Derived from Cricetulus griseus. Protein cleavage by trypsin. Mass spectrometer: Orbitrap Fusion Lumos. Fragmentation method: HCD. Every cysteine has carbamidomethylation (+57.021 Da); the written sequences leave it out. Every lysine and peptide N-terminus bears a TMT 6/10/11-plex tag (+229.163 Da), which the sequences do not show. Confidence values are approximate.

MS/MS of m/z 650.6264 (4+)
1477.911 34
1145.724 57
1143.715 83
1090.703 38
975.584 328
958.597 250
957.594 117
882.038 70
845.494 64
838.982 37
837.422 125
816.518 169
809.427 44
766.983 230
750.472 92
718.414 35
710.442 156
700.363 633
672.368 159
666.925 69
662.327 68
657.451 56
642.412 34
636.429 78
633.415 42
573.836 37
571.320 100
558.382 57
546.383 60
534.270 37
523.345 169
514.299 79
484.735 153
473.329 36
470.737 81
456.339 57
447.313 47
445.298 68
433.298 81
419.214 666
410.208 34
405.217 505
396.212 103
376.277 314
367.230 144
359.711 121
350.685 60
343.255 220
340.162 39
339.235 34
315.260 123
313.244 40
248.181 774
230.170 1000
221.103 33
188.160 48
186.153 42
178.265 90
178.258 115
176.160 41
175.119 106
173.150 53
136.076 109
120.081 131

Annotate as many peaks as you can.
120.081 (imm(F)), 230.170 (intact tag), 339.235 (a1), 340.162 (int. PQN), 350.685 (b4 2+), 367.230 (b1), 376.277 (y1), 410.208 (b5-H2O 2+), 419.214 (b5 2+), 445.298 (int. SK), 484.735 (b6 2+), 514.299 (b2), 523.345 (y2), 534.270 (b7 2+), 558.382 (int. ISK), 571.320 (b3), 636.429 (y3), 657.451 (int. VISK), 666.925 (y7 2+), 672.368 (a4), 700.363 (b4), 710.442 (y8 2+), 750.472 (y4), 766.983 (y9 2+), 809.427 (a5), 816.518 (y10 2+), 837.422 (b5), 882.038 (y11 2+), 975.584 (y6)

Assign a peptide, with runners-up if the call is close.
HFGEHMVISKPQNLFK
ID confidence: high

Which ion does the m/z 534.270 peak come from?
At m/z 534.270 the ion is b7 2+, which denotes the first 7 residues (HFGEHMV), charge 2+.

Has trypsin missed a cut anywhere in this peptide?
Count: 0.

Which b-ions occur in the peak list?
b1, b2, b3, b4, b5, b6 and b7.